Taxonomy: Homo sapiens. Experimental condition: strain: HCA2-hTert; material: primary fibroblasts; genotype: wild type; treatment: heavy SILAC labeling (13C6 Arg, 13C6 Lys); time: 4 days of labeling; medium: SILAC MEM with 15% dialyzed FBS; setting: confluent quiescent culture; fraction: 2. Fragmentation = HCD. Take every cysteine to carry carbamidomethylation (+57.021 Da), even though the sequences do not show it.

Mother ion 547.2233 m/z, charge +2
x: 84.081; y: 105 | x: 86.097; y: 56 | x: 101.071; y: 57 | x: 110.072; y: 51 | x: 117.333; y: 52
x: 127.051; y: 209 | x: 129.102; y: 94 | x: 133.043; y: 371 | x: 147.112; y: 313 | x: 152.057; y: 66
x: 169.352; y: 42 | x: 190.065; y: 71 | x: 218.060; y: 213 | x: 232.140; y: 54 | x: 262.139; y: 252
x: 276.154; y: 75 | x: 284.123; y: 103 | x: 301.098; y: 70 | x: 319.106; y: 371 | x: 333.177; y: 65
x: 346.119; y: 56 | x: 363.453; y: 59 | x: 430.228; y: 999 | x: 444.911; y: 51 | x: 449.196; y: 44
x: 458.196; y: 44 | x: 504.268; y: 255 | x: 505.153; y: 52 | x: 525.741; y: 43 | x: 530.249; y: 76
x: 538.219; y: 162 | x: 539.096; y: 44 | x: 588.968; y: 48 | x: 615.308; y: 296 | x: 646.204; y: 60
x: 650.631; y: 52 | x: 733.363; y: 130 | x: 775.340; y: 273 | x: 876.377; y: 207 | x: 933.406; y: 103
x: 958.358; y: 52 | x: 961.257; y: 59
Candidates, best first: {"CGTCGQPADK": "99%"}
Theoretical neutral mass: 1092.4328 Da
Matched intensity: 72%
Precursor neutral mass: 1092.432 Da
Ions assigned: y1 = 147.11 | y2 = 262.14 | y3 = 333.18 | y4 = 430.23 | y6 = 615.31 | y7 = 775.34 | y8 = 876.38 | y9 = 933.41 | b2 = 218.06 | b3 = 319.11 | y1-18 = 129.10 | b3-18 = 301.10 | b6-18 = 646.20 | a1 = 133.04 | a2 = 190.07 | precursor-18^2 = 538.22 | int(PAD) = 284.12 | int(CGQ) = 346.12 | immonium K-17 = 84.08 | immonium Q = 101.07